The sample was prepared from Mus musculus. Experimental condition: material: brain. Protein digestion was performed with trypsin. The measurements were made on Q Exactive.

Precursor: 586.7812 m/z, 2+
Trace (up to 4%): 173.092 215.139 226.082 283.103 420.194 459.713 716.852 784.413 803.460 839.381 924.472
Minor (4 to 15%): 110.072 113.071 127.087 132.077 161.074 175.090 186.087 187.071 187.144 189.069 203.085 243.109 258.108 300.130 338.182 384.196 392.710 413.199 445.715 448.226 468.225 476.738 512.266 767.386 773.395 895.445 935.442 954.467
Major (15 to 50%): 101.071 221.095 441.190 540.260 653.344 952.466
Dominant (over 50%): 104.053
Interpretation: AMTHVINQGMA
Reliability: secure
PTMs: none
Calculated monoisotopic mass: 1171.5478 Da
Bond coverage: 7 of 10
Neutral mass: 1171.548 Da
Termini: one end was not made by the enzyme
Matched peaks:
Imm-Q	101.07
Imm-M	104.05
Imm-H	110.07
internal GM-CO	161.07
a2	175.09
internal QG	186.09
internal GM	189.07
b2	203.09
y2	221.10
internal NQ	243.11
internal NQG	300.13
internal THV	338.18
b7²⁺	384.20
a4	413.20
b4	441.19
b8²⁺	448.23
b9-NH3²⁺	468.23
b9²⁺	476.74
a5	512.27
b5	540.26
b6	653.34
b7	767.39
b8	895.45
a9	924.47
b9-NH3	935.44
b9	952.47